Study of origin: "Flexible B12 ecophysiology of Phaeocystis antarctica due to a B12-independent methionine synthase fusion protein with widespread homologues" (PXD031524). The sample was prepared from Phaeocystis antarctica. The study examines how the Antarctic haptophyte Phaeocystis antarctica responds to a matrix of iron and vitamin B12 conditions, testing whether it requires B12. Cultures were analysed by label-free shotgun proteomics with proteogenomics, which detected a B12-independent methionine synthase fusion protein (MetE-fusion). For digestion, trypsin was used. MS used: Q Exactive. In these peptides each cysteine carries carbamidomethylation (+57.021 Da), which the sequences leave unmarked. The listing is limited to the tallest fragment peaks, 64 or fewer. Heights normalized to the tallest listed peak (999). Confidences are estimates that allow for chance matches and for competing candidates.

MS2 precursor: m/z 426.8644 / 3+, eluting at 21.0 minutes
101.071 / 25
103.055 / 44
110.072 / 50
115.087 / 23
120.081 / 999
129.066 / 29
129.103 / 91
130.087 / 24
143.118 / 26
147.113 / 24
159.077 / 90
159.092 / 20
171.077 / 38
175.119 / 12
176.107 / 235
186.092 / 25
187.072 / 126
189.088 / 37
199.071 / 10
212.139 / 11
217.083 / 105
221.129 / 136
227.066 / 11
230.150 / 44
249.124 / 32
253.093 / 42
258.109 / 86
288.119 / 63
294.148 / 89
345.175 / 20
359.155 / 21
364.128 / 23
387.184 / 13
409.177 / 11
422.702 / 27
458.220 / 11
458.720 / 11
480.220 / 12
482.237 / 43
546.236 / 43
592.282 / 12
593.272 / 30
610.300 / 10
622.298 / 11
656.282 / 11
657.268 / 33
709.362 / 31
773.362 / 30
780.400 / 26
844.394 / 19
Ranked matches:
  FTDAAVQHDM(ox)K (prob. 99%)
Modified residues: oxidation on M10
Formula: C54H83N15O19S
Calculated mass: 1277.5710 Da
Precursor error: +0.3 ppm
Bonds covered: 8 of 10
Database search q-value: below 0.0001
Species: Phaeocystis antarctica
Measured neutral mass: 1277.571 Da
Matched peaks: y1 +K at 147.113; y2 +M(ox) at 294.148; y3 +D at 409.177; y4 +H at 546.236; y6 +VQ at 773.362; y6^2 at 387.184; y7 +A at 844.394; y7^2 at 422.702; y8^2 +A at 458.220; b2 +FT at 249.124; y1-18 at 129.103; y1-17 at 130.087; y2-64 at 230.150; y3-64 at 345.175; y4-64 at 482.237; y5-18 at 656.282; y5-17 at 657.268; y6-64 at 709.362; y7-64 at 780.400; a2 at 221.129; internal DA-28 at 159.077; internal DA at 187.072; internal TD-28 at 189.088; internal TD-18 at 199.071; internal TD at 217.083; internal HD at 253.093; internal DAA at 258.109; internal TDA at 288.119; internal TDAA at 359.155; internal VQHD at 480.220; Q immonium at 101.071; H immonium at 110.072; F immonium at 120.081; y8^2 13C at 458.720